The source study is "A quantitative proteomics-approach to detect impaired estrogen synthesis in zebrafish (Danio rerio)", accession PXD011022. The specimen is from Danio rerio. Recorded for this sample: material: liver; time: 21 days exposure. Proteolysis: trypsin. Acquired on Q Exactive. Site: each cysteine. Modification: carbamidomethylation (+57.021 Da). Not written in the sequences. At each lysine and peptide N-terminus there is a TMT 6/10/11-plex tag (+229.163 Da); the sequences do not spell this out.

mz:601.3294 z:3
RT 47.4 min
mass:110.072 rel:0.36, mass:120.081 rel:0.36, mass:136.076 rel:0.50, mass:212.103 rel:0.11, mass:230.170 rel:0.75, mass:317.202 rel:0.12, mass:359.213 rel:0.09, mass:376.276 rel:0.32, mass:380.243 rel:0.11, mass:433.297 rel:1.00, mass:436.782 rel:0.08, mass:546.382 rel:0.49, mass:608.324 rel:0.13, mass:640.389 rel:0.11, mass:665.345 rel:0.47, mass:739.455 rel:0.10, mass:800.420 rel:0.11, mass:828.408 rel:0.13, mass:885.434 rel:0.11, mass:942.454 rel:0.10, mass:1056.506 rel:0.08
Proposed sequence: SFGSGYGGNSLLGK, probability 99%
Precursor mass error: -6.2 ppm
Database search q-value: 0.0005
Neutral mass: 1800.966 Da
Residues the ladder does not order: F2-S4, S10-L11
Interpreted peaks: 376.276 [y1]; 433.297 [y2]; 546.382 [y3]; 317.202 [b1]; 608.324 [b4]; 665.345 [b5]; 828.408 [b6]; 885.434 [b7]; 942.454 [b8]; 1056.506 [b9]; 800.420 [a6]; 120.081 [immonium F]; 136.076 [immonium Y]; 230.170 [tag ion]